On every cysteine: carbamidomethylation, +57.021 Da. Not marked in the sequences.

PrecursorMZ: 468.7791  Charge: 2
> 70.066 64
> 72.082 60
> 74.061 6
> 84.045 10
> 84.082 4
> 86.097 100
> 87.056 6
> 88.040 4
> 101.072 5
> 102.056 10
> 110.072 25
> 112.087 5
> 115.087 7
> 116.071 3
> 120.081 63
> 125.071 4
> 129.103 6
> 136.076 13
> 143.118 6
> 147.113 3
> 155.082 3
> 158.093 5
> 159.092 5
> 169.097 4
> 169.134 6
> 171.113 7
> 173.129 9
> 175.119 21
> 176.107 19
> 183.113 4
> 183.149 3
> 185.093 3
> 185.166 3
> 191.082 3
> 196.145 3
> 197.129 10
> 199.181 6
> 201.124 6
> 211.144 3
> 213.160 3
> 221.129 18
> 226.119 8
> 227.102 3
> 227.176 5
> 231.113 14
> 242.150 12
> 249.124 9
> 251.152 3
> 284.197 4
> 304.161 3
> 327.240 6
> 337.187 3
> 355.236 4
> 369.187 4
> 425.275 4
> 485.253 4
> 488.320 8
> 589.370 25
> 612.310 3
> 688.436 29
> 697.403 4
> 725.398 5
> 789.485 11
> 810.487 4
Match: FTVTSLLR
Est. probability: 99%
Mods: none | Formula: C43H73N11O12 | Theoretical neutral mass: 935.5440 Da | Share of listed intensity explained: 55% | Protein's organism: Streptomyces rimosus | Observed mass: 935.544 Da | Order not fixed by the main ion series: S5-L7
Ions assigned: y1 175.119, y4 488.320, y5 589.370, y6 688.436, y7 789.485, b2 249.124, y1-NH3 158.093, b2-H2O 231.113, a2 221.129, TV-CO internal 173.129, TV-H2O internal 183.113, LL-CO internal 199.181, TV internal 201.124, LL internal 227.176, immonium V 72.082, immonium T 74.061, immonium L/I 86.097, immonium R-NH3 112.087, immonium F 120.081

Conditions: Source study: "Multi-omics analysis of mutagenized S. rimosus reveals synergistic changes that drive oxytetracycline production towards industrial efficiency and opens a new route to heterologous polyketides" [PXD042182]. Sampled organism(s): Streptomyces rimosus subsp. rimosus. Recorded for this sample: material: cells. Enzyme used for proteolysis: trypsin. The mass spectrometer was Q Exactive HF. These are deconvoluted peaks, so an ion of higher charge, the precursor included, can appear at its 1+ m/z.